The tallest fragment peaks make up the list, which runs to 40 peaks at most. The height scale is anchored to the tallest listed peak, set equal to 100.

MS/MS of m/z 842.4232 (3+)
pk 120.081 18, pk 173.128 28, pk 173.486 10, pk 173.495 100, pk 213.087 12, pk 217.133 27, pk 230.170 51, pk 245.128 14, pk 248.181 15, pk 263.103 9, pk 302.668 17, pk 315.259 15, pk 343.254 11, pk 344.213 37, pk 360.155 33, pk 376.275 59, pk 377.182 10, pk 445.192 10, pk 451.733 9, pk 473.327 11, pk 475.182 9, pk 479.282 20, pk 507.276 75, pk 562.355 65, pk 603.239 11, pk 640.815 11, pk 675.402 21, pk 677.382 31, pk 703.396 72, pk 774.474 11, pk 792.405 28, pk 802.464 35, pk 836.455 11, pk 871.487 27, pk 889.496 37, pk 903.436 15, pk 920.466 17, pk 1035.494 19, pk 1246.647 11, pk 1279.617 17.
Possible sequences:
* [+229.1629]-NYPVVSIEDPFDQDDWK[+229.1629] 0.99
Elemental formula: C110[13C]8H171N23[15N]2O36
Theoretical neutral mass: 2524.2528 Da
Precursor mass error: -2.0 ppm
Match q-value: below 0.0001
Explained peaks:
pk 120.081 18 (imm(F)), pk 173.128 28 (none), pk 173.486 10 (none), pk 173.495 100 (none), pk 213.087 12 (int. DP), pk 217.133 27 (int. PF-CO), pk 230.170 51 (cleaved tag), pk 245.128 14 (int. PF), pk 248.181 15 (none), pk 263.103 9 (int. FD), pk 302.668 17 (none), pk 315.259 15 (none), pk 343.254 11 (none), pk 344.213 37 (b1), pk 360.155 33 (int. DPF), pk 376.275 59 (y1), pk 377.182 10 (none), pk 445.192 10 (int. SIED), pk 451.733 9 (y5-H2O^2+), pk 473.327 11 (none), pk 475.182 9 (int. DPFD), pk 479.282 20 (a2), pk 507.276 75 (b2), pk 562.355 65 (y2), pk 603.239 11 (int. PFDQD), pk 640.815 11 (none), pk 675.402 21 (a4), pk 677.382 31 (y3), pk 703.396 72 (b4), pk 774.474 11 (a5), pk 792.405 28 (y4), pk 802.464 35 (b5), pk 836.455 11 (none), pk 871.487 27 (b6-H2O), pk 889.496 37 (b6), pk 903.436 15 (y5-NH3), pk 920.466 17 (y5), pk 1035.494 19 (y6), pk 1246.647 11 (b9), pk 1279.617 17 (y8).

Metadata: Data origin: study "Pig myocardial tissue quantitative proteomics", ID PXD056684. The sample originates from Sus scrofa domesticus. Conditions of this sample: strain: Large White; material: myocardial tissue. Digestion enzyme: trypsin. Fragmentation: HCD; instrument: Orbitrap Fusion.